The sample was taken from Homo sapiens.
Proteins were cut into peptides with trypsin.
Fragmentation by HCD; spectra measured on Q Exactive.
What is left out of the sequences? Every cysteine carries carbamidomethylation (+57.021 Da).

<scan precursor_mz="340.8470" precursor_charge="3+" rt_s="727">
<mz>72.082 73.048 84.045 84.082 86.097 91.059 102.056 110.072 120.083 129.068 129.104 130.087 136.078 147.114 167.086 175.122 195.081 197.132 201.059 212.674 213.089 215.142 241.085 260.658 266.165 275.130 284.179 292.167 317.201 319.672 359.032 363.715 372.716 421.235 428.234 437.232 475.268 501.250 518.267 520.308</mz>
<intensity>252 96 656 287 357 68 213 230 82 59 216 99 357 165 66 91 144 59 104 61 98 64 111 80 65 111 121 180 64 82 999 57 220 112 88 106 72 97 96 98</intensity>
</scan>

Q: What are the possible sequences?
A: EEEIVHHK (almost certain, 99%)

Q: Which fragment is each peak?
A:
84.045	Imm-E-18
86.097	Imm-L/I
84.082	Imm-K-17
72.082	Imm-V
110.072	Imm-H
372.716	y6-18^2
129.104	y1-18
102.056	a1
147.114	y1
284.179	y2
421.235	y3
241.085	b2-18
130.087	y1-17
520.308	y4
260.658	y4^2
266.165	y2-18
317.201	y5^2